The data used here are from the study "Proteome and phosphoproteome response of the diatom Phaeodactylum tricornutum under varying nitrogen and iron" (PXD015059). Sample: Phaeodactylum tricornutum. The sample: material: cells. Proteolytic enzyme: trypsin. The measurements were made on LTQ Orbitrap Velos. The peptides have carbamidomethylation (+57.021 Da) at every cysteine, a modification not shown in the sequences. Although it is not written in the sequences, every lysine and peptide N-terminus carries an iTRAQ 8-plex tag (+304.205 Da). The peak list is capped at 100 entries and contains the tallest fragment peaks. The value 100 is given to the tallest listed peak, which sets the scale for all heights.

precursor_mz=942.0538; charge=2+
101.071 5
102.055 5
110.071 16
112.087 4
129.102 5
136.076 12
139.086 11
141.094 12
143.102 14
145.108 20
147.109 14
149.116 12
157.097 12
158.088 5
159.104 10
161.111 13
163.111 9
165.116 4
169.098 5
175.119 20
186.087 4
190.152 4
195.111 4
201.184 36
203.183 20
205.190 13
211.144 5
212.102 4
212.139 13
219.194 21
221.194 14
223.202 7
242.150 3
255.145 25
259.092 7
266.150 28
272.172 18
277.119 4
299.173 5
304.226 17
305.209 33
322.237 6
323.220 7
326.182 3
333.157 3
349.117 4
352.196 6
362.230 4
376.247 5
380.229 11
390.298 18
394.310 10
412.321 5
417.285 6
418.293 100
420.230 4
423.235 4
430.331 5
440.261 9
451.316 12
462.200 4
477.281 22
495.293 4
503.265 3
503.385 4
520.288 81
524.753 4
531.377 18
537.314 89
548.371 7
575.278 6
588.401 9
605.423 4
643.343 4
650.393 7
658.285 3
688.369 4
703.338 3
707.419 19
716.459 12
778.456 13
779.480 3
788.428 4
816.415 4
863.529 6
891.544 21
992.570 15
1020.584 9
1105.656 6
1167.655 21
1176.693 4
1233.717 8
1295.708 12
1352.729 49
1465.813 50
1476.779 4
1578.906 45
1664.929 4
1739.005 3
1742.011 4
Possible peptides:
1. LLGQFELAGIPPAPR - 0.99
Modifications: only the fixed ones
Formula: C81[13C]7H143N22[15N]O22
Calculated monoisotopic mass: 1882.0983 Da
Cleavages seen: 13 of 14
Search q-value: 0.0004
From protein: Heat shock protein 70 (PTTT1_LOCUS41370, A0A8J9TUV8)
Location: 86-100
Protein's organism: Phaeodactylum tricornutum
Residues whose order the peaks leave open: P12-A13
Marked peaks: 175.12 is y1 | 272.17 is y2 | 440.26 is y4 | 537.31 is y5 | 650.39 is y6 | 707.42 is y7 | 778.46 is y8 | 891.54 is y9 | 1020.58 is y10 | 1167.66 is y11 | 1295.71 is y12 | 1352.73 is y13 | 1465.81 is y14 | 418.29 is b1 | 531.38 is b2 | 588.40 is b3 | 716.46 is b4 | 863.53 is b5 | 992.57 is b6 | 1105.66 is b7 | 1176.69 is b8 | 1233.72 is b9 | 255.15 is y2-NH3 | 326.18 is y3-NH3 | 423.24 is y4-NH3 | 520.29 is y5-NH3 | 390.30 is a1 | 503.39 is a2 | 169.10 is PA internal | 186.09 is GQ internal | 195.11 is PP internal | 211.14 is IP internal | 242.15 is LAG internal | 266.15 is PPA internal | 277.12 is FE internal | 299.17 is LGQ internal | 333.16 is GQF internal | 462.20 is GQFE internal | 101.07 is imm Q | 102.06 is imm E | 112.09 is imm R-NH3